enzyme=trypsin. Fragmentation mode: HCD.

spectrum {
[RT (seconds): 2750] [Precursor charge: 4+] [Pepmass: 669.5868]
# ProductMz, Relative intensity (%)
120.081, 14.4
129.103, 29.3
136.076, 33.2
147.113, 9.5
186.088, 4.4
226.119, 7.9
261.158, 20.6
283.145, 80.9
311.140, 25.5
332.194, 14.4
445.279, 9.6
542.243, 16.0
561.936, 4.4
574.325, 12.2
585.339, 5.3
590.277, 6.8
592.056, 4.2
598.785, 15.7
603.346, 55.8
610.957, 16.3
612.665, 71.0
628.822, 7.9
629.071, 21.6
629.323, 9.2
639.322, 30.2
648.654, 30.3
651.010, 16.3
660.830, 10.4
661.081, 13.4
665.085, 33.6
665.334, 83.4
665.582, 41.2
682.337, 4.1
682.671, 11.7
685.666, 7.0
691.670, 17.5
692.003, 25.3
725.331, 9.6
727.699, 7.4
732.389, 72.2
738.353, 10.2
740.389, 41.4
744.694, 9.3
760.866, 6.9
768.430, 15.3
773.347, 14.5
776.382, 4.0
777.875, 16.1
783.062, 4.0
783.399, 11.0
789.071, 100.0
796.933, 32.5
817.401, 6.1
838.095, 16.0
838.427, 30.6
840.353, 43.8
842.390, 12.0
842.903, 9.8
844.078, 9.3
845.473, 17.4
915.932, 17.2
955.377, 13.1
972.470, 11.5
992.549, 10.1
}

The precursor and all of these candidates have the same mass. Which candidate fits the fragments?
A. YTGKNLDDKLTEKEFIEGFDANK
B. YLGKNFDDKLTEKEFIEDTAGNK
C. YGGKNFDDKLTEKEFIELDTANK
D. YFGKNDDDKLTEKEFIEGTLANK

Candidate D, YFGKNDDDKLTEKEFIEGTLANK.

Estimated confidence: 99%
Ion assignments: 120.081 (imm. F), 129.103 (y1-H2O), 136.076 (imm. Y), 147.113 (y1), 186.088 (internal-AN), 261.158 (y2), 283.145 (a2), 311.140 (b2), 332.194 (y3), 445.279 (y4), 542.243 (b9++), 561.936 (b14+++), 574.325 (y15+++), 585.339 (y6-H2O), 590.277 (b10-NH3++), 592.056 (y21++++), 598.785 (b10++), 603.346 (y6), 610.957 (b15+++), 612.665 (y16+++), 628.822 (y22++++), 629.071 (y22++++ 13C), 629.323 (y22++++ 13C2), 648.654 (b16+++), 651.010 (y17+++), 665.085 (parent-H2O++++), 665.334 (parent-NH3++++), 665.582 (parent-NH3++++ 13C), 691.670 (b17+++), 692.003 (b17+++ 13C), 725.331 (b6), 732.389 (y7), 740.389 (y13++), 777.875 (b13++), 789.071 (y21+++), 796.933 (y14++), 838.095 (y22+++), 838.427 (y22+++ 13C), 840.353 (b7), 842.390 (b14++), 845.473 (y8), 915.932 (b15++), 955.377 (b8), 972.470 (b16++), 992.549 (y9)